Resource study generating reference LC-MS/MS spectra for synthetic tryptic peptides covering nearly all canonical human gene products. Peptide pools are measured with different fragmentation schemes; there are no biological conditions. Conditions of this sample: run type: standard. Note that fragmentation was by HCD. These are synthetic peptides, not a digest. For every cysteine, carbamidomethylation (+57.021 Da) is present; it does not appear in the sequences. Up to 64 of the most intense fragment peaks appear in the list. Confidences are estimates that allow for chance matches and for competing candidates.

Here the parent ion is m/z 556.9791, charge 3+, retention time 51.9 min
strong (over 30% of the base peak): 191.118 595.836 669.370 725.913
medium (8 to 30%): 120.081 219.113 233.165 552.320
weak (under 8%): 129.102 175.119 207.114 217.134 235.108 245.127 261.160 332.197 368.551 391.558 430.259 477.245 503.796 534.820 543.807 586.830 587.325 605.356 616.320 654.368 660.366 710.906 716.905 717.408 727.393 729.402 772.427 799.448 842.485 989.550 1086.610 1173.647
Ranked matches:
#1 AFLFSPFLLRSQSR [0.99]
Elemental formula: C79H121N21O19; Calculated monoisotopic mass: 1667.9148 Da; Mass error: +0.4 ppm; Explained intensity: 97%
Assigned peaks: 120.081 Imm-F; 175.119 y_1; 191.118 a_2; 207.114 int(FS-CO); 219.113 b_2; 233.165 int(FL-CO); 235.108 int(FS); 245.127 y_2-NH3; 261.160 int(FL); 332.197 b_3; 430.259 y_7++; 477.245 y_4; 503.796 y_8++; 543.807 y_9-NH3++; 552.320 y_9++; 586.830 y_10-H2O++; 587.325 y_10-NH3++; 595.836 y_10++; 616.320 y_5-NH3; 660.366 y_11-H2O++; 669.370 y_11++; 716.905 y_12-H2O++; 717.408 y_12-H2O++ isotope; 725.913 y_12++; 729.402 y_6-NH3; 799.448 y_13++; 842.485 y_7-NH3; 989.550 y_8-NH3; 1086.610 y_9-NH3; 1173.647 y_10-NH3